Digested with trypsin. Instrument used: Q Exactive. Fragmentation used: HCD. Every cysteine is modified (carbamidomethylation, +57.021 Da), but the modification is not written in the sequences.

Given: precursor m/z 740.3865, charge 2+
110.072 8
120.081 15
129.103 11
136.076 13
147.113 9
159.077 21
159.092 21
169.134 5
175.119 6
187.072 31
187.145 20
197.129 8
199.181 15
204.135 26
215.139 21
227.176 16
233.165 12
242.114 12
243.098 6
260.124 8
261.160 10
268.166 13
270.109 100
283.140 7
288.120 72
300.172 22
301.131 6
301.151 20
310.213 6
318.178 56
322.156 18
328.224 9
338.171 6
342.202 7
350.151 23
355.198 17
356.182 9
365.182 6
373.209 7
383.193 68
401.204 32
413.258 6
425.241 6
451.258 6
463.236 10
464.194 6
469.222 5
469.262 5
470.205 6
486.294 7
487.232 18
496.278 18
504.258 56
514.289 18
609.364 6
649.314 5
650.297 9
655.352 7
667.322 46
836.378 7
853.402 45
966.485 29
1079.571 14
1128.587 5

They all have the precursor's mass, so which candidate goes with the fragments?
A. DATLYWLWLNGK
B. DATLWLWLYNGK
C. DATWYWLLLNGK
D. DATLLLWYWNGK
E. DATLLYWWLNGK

Option D. Looking at matched b and y ions, we get 7 for A, 7 for B, 5 for C, 12 for D and 9 for E.

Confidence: very strong, 99%
Identified fragments:
ion	m/z
b3-H2O	270.109
b3	288.120
b4-H2O	383.193
y3	318.178
y4	504.258
y5	667.322
y6	853.402
b4	401.204
b2	187.072
y7	966.485
y2	204.135
internal WY	350.151
internal LW	300.172
a2	159.077
imm. W	159.092
internal TL	215.139
y3-NH3	301.151
internal TL-CO	187.145
y4-NH3	487.232
internal WY-CO	322.156
b5-H2O	496.278
b5	514.289
internal LL	227.176
internal LL-CO	199.181
y8	1079.571
imm. Y	136.076
y1-H2O	129.103
internal LWY	463.236
y5-NH3	650.297
internal TLL	328.224
y1	147.113
internal TL-H2O	197.129
a3	260.124
y6-NH3	836.378
a5	486.294
a4	373.209
internal TLL-H2O	310.213
b6-H2O	609.364
internal LLW	413.258
internal WN	301.131
internal YWN	464.194
internal LWYW	649.314